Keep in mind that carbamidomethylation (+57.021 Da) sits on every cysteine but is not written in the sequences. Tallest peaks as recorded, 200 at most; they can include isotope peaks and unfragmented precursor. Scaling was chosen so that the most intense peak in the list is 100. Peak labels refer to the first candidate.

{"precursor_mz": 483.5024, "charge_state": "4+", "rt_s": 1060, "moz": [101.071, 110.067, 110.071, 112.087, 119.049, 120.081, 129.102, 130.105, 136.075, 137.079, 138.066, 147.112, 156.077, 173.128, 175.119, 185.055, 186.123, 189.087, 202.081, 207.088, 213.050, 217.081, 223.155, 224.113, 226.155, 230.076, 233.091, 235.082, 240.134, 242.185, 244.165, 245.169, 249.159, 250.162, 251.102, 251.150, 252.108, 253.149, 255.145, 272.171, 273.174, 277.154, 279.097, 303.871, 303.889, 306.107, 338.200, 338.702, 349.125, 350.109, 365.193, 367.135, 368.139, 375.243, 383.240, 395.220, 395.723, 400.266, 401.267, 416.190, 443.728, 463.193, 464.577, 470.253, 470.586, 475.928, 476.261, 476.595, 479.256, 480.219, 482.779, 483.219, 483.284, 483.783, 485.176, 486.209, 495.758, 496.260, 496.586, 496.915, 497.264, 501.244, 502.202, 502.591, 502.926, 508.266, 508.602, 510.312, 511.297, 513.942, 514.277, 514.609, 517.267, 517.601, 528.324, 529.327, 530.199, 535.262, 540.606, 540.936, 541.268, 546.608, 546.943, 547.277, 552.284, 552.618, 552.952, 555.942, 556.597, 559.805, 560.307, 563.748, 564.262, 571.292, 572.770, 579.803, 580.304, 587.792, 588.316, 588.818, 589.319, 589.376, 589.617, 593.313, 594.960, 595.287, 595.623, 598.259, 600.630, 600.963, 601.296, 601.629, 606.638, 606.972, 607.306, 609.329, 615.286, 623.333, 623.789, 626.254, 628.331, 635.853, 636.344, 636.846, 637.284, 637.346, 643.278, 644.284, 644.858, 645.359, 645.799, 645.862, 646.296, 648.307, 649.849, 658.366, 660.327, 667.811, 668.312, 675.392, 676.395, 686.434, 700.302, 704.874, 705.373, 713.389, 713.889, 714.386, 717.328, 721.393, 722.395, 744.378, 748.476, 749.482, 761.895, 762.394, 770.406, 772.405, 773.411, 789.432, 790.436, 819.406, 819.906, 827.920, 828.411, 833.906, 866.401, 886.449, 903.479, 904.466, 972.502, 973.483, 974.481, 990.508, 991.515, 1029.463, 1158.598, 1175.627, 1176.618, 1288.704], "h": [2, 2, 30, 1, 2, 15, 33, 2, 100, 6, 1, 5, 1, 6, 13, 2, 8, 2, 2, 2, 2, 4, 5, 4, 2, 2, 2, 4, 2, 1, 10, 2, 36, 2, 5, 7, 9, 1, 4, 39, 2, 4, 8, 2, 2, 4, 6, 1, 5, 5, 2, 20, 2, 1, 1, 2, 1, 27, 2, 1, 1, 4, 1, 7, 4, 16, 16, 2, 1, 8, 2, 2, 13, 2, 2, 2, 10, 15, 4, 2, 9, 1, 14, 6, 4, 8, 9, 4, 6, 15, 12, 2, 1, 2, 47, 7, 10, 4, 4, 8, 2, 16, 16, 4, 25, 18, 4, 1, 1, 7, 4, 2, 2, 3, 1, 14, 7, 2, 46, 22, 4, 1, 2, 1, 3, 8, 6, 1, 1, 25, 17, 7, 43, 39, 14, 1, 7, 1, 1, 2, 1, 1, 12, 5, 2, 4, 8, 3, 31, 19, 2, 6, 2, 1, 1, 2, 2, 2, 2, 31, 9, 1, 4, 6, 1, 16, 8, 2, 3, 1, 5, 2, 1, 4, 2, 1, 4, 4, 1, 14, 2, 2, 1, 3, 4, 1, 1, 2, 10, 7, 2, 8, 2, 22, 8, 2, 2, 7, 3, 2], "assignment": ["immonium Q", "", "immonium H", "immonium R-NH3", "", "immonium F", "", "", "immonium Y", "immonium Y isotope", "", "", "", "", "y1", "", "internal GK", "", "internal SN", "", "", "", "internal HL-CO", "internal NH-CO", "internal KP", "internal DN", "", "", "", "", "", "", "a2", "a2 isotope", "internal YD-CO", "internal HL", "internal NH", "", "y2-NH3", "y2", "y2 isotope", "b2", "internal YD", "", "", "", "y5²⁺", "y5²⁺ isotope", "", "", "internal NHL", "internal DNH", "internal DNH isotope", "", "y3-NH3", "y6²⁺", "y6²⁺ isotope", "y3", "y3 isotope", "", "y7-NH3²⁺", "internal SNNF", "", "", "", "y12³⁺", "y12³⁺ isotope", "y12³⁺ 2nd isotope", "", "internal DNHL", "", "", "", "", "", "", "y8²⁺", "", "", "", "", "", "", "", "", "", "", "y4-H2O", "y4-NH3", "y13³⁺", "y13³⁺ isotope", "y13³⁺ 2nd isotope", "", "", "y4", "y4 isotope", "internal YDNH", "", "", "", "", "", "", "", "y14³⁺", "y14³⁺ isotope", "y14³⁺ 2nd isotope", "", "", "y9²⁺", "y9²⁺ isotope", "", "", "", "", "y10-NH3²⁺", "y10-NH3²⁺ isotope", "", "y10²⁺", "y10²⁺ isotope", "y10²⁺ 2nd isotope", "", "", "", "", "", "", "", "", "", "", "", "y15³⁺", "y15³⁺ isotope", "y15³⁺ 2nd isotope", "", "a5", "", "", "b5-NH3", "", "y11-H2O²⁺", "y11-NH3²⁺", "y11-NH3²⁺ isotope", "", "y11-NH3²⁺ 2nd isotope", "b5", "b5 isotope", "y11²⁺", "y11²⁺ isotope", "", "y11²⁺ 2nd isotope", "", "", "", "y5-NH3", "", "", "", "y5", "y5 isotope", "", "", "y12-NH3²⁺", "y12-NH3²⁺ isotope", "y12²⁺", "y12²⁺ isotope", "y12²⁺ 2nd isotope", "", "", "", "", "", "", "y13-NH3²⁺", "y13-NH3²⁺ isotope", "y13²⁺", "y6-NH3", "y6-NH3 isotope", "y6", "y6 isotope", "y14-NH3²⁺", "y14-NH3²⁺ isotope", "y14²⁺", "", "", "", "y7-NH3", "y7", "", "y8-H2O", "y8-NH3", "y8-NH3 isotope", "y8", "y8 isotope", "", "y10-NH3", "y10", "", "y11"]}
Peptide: LYDNHLGKSNNFQKPR
Reliability: near certain
PTMs: none
Elemental formula: C85H131N27O25
Precursor mass error: -0.2 ppm
Share of listed intensity explained: 72%
Bond coverage: 15 of 15
Protein's organism: Homo sapiens
Neutral mass: 1929.980 Da

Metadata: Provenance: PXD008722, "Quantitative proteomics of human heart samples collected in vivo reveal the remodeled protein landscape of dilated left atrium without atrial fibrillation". Sample: Homo sapiens. Conditions of this sample: material: right atrium biopsy; clinical group: mitral valve regurgitation; fraction: 3. The proteins had been digested by trypsin. Measured on Q Exactive (HCD).